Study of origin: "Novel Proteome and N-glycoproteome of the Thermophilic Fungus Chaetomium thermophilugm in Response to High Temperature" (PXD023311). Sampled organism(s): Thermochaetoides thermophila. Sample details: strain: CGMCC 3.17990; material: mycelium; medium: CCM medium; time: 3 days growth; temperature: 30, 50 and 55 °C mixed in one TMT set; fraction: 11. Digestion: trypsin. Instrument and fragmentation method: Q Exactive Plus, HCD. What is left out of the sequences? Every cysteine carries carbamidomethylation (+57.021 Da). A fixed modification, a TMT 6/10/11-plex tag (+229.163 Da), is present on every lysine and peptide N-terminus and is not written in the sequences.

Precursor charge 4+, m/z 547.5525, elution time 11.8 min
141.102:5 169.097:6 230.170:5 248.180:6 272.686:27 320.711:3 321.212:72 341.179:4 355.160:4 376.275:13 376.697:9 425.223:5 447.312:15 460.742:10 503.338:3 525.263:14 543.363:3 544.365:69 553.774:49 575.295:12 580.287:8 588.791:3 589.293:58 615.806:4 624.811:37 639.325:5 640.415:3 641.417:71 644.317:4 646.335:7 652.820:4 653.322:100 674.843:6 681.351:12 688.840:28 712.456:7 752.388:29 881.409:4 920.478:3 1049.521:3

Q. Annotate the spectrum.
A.
y1 376.275
y2 447.312
y3 544.365
y3++ 272.686
y4 641.417
y4++ 321.212
y5 712.456
b4 681.351
b4++ 341.179
b5 752.388
b5++ 376.697
b6++ 425.223
b7 920.478
b7++ 460.742
b8 1049.521
b8++ 525.263
b9++ 553.774
b10++ 589.293
b11++ 624.811
b12++ 653.322
b13++ 688.840
b10-H2O++ 580.287
b11-H2O++ 615.806
b12-H2O++ 644.317
int AP-CO 141.102
int AP 169.097
int DAPA 355.160
whole tag 230.170

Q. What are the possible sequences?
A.
  AQHDAPAEGAAGAVAPPAK: 99%